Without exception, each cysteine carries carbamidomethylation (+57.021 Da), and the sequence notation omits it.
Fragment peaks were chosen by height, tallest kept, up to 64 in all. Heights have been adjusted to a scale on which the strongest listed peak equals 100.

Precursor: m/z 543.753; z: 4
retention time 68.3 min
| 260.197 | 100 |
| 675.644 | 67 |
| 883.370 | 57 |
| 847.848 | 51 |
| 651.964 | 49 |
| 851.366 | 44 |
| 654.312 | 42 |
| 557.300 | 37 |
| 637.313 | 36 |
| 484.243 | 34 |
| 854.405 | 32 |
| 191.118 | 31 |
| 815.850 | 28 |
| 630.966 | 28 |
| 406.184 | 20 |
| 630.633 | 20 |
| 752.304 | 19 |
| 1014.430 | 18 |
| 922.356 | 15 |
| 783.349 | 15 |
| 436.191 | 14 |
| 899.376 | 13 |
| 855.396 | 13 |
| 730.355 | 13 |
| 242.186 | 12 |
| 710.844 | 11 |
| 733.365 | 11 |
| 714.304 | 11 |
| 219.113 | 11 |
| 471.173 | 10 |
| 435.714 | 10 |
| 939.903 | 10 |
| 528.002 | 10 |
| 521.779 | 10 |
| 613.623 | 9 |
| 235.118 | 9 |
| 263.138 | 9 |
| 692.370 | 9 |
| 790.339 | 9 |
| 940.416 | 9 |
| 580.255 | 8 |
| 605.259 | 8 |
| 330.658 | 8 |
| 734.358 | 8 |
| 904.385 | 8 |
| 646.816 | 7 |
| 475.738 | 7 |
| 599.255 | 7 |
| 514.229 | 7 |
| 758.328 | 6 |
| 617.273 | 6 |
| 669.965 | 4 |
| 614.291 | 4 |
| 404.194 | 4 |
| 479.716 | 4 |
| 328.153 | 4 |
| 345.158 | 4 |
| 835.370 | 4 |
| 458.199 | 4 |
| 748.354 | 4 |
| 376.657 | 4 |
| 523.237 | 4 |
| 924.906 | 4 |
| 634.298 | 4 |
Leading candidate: FADRDM(+15.99)FCAGRVPEEDLK
Certainty: 99%
Modifications: oxidation on M6; Chemical formula: C92H142N26O31S2; Matched intensity: 40%; Species: Homo sapiens; Observed mass: 2170.983 Da
Identified fragments: 191.12 a2, 219.11 b2, 242.19 y2-H2O, 260.20 y2, 376.66 b6^2+, 458.20 ADRD internal, 471.17 PEED internal, 521.78 y9^2+, 557.30 y10^2+, 613.62 y15^3+, 637.31 y11^2+, 651.96 y16^3+, 675.64 y17^3+, 710.84 y12^2+, 730.36 y6, 752.30 b6, 835.37 b7-CH4SO, 899.38 b7

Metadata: Sample organism: Homo sapiens. Ions fragmented via HCD.